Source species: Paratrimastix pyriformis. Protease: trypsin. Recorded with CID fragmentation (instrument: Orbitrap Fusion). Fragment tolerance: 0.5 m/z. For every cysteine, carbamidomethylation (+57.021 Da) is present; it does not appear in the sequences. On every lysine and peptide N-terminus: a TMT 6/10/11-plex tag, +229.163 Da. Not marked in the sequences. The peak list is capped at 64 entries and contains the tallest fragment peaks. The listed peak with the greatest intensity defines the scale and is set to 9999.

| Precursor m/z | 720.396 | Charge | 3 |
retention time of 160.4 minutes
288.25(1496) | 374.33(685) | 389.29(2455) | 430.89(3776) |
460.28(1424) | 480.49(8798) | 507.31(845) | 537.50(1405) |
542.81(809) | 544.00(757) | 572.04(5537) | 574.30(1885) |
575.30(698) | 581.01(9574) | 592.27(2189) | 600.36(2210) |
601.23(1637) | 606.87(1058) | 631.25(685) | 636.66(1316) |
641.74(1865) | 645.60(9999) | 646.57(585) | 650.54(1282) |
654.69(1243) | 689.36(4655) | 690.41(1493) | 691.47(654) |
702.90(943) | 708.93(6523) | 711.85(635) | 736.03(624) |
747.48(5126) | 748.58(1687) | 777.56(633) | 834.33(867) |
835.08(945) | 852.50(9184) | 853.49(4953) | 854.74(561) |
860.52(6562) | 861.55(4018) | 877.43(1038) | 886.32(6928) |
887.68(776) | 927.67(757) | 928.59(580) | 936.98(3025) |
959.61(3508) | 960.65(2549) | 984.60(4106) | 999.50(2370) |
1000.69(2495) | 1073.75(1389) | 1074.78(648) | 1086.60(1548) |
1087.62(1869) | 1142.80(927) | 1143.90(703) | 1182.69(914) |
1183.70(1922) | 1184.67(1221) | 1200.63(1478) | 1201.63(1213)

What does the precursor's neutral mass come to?
2158.166 Da, where the mass equals 3 times (m/z − 1.00728).

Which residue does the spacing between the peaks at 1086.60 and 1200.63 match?
Gap of 114.03 observed, consistent with residue mass 114.04 for asparagine (N).

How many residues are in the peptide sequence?
17 residues in total.

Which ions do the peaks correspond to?
y2+	288.25
y3+	389.29
y4+	460.28
y5+	574.30
y6+	689.36
y7+	852.50
y8+	999.50
y9+	1086.60
y10+	1200.63
y11++	650.54
b4+	600.36
b5+	747.48
b5++	374.33
b6+	860.52
b6++	430.89
b7+	959.61
b7++	480.49
b8+	1073.75
b8++	537.50
b9++	581.01
b10++	654.69
b11++	736.03
b14++	886.32
b15++	936.98
y7-H2O+	834.33
b9-H2O++	572.04
b10-H2O++	645.60
b15-H2O++	927.67
y5+ isotope	575.30
y6+ isotope	690.41
b5+ isotope	748.58
y7+ isotope	853.49
b6+ isotope	861.55
b7+ isotope	960.65
b8+ isotope	1074.78
y10+ isotope	1201.63

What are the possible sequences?
LGSLFLVNSFYDNATLR
Reliability: secure